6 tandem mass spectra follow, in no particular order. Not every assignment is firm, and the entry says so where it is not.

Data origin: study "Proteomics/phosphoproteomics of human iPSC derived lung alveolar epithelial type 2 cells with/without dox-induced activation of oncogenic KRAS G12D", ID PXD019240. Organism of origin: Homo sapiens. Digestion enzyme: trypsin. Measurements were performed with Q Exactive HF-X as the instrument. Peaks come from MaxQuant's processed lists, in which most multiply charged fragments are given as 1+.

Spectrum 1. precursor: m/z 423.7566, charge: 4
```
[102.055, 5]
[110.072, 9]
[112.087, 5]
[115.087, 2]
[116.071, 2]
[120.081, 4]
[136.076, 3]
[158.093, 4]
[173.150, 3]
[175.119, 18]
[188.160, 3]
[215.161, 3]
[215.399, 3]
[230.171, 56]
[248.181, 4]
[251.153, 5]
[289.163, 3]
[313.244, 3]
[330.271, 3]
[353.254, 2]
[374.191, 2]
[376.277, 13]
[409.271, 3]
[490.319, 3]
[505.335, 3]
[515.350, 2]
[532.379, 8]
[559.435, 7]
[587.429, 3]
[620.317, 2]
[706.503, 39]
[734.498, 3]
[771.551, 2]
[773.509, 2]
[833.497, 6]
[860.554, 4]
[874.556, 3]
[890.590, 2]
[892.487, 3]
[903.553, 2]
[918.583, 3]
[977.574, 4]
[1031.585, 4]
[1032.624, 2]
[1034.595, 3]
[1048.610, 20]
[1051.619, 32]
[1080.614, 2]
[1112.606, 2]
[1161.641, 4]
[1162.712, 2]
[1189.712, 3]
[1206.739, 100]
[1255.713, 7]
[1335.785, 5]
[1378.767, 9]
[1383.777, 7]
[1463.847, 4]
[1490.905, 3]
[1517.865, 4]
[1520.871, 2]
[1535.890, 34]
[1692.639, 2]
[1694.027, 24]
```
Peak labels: [(175.119, "y1"), (532.379, "y2"), (773.509, "b2"), (158.093, "y1-NH3"), (515.350, "y2-NH3"), (874.556, "a3"), (102.055, "immonium E"), (112.087, "immonium R-NH3"), (230.171, "cleaved tag")]
Matches:
1) (+229.16)-WK(+229.16)EEEK(+229.16)R | 90%
Formula: C68[13C]12H129N16[15N]3O20
Residues the ladder does not order: W1-K2

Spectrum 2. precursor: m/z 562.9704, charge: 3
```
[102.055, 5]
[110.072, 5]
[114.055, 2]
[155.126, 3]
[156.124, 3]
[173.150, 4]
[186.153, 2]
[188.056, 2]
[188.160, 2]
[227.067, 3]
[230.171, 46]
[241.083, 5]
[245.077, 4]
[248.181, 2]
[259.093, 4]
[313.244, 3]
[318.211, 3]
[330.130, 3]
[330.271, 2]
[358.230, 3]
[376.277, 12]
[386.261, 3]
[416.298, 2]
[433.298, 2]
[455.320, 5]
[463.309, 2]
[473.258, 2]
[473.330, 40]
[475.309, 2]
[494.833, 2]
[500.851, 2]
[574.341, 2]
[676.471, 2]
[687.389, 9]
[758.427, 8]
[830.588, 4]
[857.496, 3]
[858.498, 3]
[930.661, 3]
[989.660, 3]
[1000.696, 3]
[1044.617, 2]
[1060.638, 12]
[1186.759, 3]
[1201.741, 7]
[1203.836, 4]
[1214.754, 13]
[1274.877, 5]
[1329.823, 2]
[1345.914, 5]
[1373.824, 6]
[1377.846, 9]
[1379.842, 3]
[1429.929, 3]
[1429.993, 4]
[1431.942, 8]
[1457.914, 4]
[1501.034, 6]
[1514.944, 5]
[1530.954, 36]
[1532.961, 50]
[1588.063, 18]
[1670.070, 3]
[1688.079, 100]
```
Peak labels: [(376.277, "y1"), (473.330, "y2"), (494.833, "y5(2+)"), (114.055, "b1"), (455.320, "y2-H2O"), (330.130, "a3"), (102.055, "immonium E"), (230.171, "cleaved tag")]
Matches:
1) (+42.01)-AEDEPDAK(+229.16)SPK(+229.16) | 90%
Formula: C67[13C]8H121N15[15N]2O26
Residues the ladder does not order: E2-D6, A7-S9

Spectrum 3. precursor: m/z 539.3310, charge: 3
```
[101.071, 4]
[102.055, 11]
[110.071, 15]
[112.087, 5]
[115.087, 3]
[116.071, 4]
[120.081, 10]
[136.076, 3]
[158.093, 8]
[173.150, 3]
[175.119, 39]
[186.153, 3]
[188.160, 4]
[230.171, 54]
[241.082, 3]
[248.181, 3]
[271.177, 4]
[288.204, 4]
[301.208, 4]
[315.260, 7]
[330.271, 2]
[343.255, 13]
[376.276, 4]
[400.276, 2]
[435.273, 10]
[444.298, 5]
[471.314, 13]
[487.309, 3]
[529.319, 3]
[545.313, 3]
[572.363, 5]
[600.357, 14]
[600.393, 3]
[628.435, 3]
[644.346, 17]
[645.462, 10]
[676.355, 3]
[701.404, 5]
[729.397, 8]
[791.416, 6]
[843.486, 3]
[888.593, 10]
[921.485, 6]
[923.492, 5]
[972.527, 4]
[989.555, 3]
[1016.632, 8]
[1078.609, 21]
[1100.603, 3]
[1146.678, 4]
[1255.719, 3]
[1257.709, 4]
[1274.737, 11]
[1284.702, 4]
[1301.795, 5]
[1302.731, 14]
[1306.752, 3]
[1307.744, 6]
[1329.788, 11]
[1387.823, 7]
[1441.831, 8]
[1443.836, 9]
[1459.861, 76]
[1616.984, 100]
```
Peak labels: [(175.119, "y1"), (288.204, "y2"), (645.462, "y3"), (444.298, "y5(2+)"), (1016.632, "y6"), (343.255, "b1"), (471.314, "b2"), (600.357, "b3"), (729.397, "b4"), (158.093, "y1-NH3"), (271.177, "y2-NH3"), (628.435, "y3-NH3"), (1255.719, "y8-H2O"), (315.260, "a1"), (572.363, "a3"), (701.404, "a4"), (600.393, "internal LEK(+229.16)"), (101.071, "immonium Q"), (102.055, "immonium E"), (112.087, "immonium R-NH3"), (230.171, "cleaved tag")]
Matches:
1) (+229.16)-LQEELEK(+229.16)LR | 60%
2) (+229.16)-LQEEIEK(+229.16)IR | 35%
Mass alone cannot separate the I and L versions.

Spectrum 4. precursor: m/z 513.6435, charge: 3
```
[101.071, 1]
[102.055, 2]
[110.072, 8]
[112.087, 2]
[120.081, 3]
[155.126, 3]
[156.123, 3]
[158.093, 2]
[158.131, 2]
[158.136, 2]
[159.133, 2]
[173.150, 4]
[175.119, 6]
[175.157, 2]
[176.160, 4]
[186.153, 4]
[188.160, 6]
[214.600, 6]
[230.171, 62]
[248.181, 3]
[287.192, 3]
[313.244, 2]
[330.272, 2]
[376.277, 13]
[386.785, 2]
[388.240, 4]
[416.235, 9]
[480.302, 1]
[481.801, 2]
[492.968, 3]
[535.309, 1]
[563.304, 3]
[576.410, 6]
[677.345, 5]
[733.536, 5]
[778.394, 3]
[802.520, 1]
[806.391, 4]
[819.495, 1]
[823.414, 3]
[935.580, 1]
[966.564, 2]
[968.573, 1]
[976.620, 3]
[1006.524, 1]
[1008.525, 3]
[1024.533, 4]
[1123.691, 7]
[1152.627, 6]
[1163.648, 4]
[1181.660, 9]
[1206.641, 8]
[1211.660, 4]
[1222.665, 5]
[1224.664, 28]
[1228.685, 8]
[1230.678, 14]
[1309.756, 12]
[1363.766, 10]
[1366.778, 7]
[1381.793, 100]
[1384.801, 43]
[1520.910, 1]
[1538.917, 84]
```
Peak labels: [(376.277, "y1"), (733.536, "y2"), (976.620, "y4"), (1123.691, "y5"), (287.192, "b1"), (416.235, "b2"), (563.304, "b3"), (677.345, "b4"), (806.391, "b5"), (1163.648, "b6"), (480.302, "y4-NH3(2+)"), (388.240, "a2"), (535.309, "a3"), (778.394, "a5"), (1538.917, "precursor"), (102.055, "immonium E"), (120.081, "immonium F"), (230.171, "cleaved tag")]
Matches:
1) (+229.16)-GEFNEK(+229.16)K(+229.16) | 90%
Formula: C61[13C]12H118N13[15N]3O19
Residues the ladder does not order: none

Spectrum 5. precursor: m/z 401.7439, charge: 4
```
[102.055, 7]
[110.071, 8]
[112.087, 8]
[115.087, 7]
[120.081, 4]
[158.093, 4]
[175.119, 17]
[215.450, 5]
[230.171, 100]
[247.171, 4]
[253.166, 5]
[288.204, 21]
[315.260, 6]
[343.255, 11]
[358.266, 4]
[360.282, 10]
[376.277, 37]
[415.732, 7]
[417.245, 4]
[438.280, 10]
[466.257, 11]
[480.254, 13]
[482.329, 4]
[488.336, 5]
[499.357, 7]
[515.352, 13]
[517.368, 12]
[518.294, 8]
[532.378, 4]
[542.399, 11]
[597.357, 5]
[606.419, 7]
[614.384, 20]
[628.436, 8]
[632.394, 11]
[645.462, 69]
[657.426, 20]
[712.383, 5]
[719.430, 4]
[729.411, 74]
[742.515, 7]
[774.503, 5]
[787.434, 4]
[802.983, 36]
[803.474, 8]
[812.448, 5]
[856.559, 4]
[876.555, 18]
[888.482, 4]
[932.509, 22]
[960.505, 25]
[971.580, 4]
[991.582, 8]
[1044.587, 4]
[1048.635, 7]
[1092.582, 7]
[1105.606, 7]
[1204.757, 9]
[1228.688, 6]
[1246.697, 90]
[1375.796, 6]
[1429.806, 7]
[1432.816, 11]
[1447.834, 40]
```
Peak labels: [(376.277, "y1"), (532.378, "y2"), (645.462, "y3"), (774.503, "y4"), (438.280, "y5(2+)"), (1105.606, "y7"), (343.255, "b1"), (499.357, "b2"), (614.384, "b3"), (729.411, "b4"), (415.732, "b5(2+)"), (480.254, "b6(2+)"), (1228.688, "b8"), (358.266, "y1-H2O"), (515.352, "y2-NH3"), (628.436, "y3-NH3"), (482.329, "b2-NH3"), (597.357, "b3-NH3"), (712.383, "b4-NH3"), (812.448, "b5-H2O"), (315.260, "a1"), (102.055, "immonium E"), (112.087, "immonium R-NH3"), (230.171, "cleaved tag")]
Matches:
1) (+229.16)-LRDDTELRK(+229.16) | 99%
Formula: C63[13C]8H124N18[15N]2O21
Residues the ladder does not order: none

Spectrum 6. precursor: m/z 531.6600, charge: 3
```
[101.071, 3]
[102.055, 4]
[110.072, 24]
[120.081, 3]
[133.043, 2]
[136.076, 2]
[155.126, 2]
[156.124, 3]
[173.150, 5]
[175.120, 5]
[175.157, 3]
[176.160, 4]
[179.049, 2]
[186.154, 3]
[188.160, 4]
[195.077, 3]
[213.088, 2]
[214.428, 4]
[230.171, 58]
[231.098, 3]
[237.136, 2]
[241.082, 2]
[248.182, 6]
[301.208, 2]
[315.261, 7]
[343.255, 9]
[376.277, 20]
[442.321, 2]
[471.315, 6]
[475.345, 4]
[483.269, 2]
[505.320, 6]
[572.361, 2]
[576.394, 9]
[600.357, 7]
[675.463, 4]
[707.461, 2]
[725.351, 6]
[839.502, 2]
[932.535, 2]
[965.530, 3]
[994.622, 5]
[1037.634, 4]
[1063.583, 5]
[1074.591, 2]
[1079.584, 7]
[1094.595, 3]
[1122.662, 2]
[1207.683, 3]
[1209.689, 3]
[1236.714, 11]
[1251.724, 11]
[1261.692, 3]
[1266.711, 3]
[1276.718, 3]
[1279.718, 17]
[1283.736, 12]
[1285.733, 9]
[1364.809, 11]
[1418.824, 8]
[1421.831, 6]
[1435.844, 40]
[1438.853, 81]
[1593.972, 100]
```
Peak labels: [(376.277, "y1"), (505.320, "y2"), (1122.662, "y5"), (343.255, "b1"), (471.315, "b2"), (600.357, "b3"), (315.261, "a1"), (572.361, "a3"), (101.071, "immonium Q"), (102.055, "immonium E"), (230.171, "cleaved tag")]
Matches:
1) (+229.16)-LQEMK(+229.16)EK(+229.16) | 90%
Formula: C62[13C]12H128N13[15N]3O19S
Residues the ladder does not order: M4-K5